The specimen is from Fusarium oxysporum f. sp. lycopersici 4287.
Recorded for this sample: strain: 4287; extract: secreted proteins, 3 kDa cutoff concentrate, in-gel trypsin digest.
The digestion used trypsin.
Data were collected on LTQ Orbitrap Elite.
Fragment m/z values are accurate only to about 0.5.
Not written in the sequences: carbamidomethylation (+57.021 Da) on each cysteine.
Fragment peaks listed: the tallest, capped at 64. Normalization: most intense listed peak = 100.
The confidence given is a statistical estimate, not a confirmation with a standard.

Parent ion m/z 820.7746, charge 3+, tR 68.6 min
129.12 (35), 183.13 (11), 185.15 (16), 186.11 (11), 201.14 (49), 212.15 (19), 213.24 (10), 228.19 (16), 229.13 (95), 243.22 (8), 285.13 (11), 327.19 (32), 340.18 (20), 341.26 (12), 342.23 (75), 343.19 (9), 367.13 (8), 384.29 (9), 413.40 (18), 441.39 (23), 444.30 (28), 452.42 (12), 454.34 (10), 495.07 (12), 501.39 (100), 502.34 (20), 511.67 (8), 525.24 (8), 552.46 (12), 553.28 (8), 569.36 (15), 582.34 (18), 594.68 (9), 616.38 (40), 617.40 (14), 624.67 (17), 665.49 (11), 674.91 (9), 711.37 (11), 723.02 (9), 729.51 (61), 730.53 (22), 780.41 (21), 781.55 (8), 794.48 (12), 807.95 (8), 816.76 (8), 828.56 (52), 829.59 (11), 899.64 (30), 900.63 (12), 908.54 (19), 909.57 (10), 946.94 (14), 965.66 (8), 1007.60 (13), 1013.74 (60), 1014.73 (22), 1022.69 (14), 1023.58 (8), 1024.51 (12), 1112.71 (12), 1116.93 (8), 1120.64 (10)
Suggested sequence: VELVKPNQGGPNDVNAVLDGPSLK
Confidence: near certain
Other candidates: n/a
Modifications: none; Chemical formula: C107H178N30O36; Theoretical neutral mass: 2459.3020 Da; Error: -0.0 ppm; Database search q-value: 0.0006
Fragment assignments: y1-H2O = 129.12; a2 = 201.14; b2 = 229.13; y2-NH3 = 243.22; b3 = 342.23; b4 = 441.39; y4 = 444.30; y5 = 501.39; y5 isotope = 502.34; b5 = 569.36; y6 = 616.38; b13 2+ = 674.91; y7 = 729.51; y7 isotope = 730.53; b7 = 780.41; b16-H2O 2+ = 807.95; b16 2+ = 816.76; y8 = 828.56; y8 isotope = 829.59; y9 = 899.64; y9 isotope = 900.63; b8 = 908.54; b8 isotope = 909.57; b9 = 965.66; y10 = 1013.74; y10 isotope = 1014.73; b10 = 1022.69; b10 isotope = 1023.58; y11 = 1112.71; y22 2+ = 1116.93